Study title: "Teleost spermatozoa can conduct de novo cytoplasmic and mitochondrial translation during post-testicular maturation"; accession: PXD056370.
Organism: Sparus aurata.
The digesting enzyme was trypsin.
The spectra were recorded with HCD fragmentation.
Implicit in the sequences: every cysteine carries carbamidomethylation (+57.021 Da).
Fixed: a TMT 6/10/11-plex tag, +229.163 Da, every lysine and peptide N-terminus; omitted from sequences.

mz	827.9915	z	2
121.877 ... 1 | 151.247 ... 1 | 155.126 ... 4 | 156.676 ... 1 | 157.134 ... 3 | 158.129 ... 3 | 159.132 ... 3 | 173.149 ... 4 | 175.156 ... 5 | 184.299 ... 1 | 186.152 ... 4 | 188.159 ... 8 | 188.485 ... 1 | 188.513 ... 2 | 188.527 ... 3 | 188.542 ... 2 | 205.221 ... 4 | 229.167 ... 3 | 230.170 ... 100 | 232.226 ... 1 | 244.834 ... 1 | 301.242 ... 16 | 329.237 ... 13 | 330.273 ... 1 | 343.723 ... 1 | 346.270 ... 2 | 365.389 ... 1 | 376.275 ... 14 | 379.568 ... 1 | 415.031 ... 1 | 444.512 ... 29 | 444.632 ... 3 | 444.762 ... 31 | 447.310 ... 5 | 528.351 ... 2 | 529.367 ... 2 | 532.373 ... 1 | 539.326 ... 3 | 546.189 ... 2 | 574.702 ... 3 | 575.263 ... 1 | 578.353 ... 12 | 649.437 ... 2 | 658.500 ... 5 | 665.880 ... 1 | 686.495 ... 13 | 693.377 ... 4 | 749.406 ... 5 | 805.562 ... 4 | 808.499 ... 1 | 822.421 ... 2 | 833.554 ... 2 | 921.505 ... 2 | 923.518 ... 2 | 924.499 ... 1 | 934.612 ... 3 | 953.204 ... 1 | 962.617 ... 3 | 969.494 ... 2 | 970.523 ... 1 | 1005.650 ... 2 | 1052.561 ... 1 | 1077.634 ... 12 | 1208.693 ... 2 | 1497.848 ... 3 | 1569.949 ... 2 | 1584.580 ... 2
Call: VKFEDMAK
Est. probability: 0.99
Could also be: none
PTMs: only the fixed ones
Chemical formula: C67[13C]12H130N13[15N]3O19S
Explained intensity: 58%
Bonds covered: 7 of 7
From protein: High mobility group protein B2 (HMGB2, A0A671UQI4)
Observed mass: 1653.968 Da
Peaks accounted for:
cleaved tag: 230.170
a1+: 301.242
b1+: 329.237
y1+: 376.275
y2+: 447.310
b5++: 539.326
y3+: 578.353
a2+: 658.500
b2+: 686.495
y4+: 693.377
internal-KFED: 749.406
a3+: 805.562
y5+: 822.421
b3+: 833.554
a4+: 934.612
b4+: 962.617
y6+: 969.494
b5+: 1077.634
b6+: 1208.693